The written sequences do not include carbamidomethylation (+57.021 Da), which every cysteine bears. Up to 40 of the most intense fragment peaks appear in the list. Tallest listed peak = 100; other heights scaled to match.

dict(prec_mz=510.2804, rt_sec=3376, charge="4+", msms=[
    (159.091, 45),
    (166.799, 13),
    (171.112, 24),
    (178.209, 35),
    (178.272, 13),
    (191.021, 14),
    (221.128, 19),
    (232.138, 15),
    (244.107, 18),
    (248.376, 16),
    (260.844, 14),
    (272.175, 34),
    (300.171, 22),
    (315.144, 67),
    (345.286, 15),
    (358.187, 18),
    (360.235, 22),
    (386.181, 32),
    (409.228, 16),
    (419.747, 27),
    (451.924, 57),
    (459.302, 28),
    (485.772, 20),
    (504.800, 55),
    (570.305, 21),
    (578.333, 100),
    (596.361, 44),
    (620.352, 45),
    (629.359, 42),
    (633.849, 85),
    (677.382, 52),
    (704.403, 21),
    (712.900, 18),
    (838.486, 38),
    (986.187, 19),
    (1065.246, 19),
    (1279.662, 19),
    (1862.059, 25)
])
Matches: {"IWAGWAPTFGILEHVGRK": "very high"}
Modified residues: none; Molecular formula: C98H144N26O22; Precursor mass error: -1.2 ppm; Share of listed intensity explained: 58%; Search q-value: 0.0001; Taxon: Mycolicibacterium smegmatis; Measured neutral mass: 2037.092 Da; Order not shown by the fragments: I1-W2, A3-W5, P7-T8, G10-I11, L12-E13, G16-K18
Fragment annotation:
159.091 → imm. W
171.112 → internal GI
244.107 → internal GW
272.175 → a2
300.171 → b2
315.144 → internal WAG
360.235 → y3
386.181 → internal AGWA
419.747 → y7(2+)
451.924 → y12(3+)
459.302 → y4
504.800 → y9(2+)
578.333 → y10(2+)
596.361 → y5
677.382 → y12(2+)
712.900 → y13(2+)
838.486 → y7

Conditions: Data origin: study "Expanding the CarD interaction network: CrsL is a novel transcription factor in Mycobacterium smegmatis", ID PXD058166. Sample from Mycolicibacterium smegmatis. The peptides result from digestion with trypsin. Note that the data were acquired on Orbitrap Fusion Lumos with HCD fragmentation.